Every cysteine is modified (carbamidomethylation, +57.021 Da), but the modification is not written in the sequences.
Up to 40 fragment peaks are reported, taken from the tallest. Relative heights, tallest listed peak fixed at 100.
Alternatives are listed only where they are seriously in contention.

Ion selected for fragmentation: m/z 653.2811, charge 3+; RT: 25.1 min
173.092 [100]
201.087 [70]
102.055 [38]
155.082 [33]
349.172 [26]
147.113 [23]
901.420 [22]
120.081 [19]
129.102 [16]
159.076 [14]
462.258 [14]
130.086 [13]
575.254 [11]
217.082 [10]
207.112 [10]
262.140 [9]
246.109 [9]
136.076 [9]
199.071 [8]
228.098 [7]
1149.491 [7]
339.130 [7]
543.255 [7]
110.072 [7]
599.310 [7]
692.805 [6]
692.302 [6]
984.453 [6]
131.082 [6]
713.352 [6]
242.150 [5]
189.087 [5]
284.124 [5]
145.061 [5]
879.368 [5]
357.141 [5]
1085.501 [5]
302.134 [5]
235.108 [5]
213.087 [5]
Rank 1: AETGSESFTM(+15.99)GMNHLSDK
Match confidence: almost certain
Mass error: +1.1 ppm
Share of listed intensity explained: 89%
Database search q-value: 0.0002
Measured neutral mass: 1956.821 Da
Stretches of unproven order: A1-E2, G4-E6, S7-F8, T9-M10, G11-M12
Explained peaks: 147.113 is y1 | 262.140 is y2 | 349.172 is y3 | 462.258 is y4 | 599.310 is y5 | 713.352 is y6 | 901.420 is y8 | 1149.491 is y10 | 575.254 is y10 2+ | 692.302 is y12 2+ | 879.368 is y16 2+ | 201.087 is b2 | 302.134 is b3 | 129.102 is y1-H2O | 130.086 is y1-NH3 | 984.453 is y9-CH4SO | 1085.501 is y10-CH4SO | 543.255 is y10-CH4SO 2+ | 284.124 is b3-H2O | 173.092 is a2 | 131.082 is internal TG-CO | 145.061 is internal GS | 159.076 is internal TG | 189.087 is internal SE-CO | 199.071 is internal SE-H2O | 207.112 is internal SF-CO | 217.082 is internal SE | 228.098 is internal TGS-H2O | 235.108 is internal SF | 246.109 is internal TGS | 102.055 is immonium E | 110.072 is immonium H | 120.081 is immonium F | 692.805 is y12 2+ M+1

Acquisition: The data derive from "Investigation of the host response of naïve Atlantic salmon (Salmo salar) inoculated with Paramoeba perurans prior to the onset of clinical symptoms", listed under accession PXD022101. The analysed material came from Salmo salar. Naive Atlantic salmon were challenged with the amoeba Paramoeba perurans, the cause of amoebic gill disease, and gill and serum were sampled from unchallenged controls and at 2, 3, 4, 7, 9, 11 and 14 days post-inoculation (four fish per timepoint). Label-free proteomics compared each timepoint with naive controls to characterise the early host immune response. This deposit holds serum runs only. Proteins were cut into peptides with trypsin. The peptide ions were fragmented by HCD; the mass spectrometer was Q Exactive.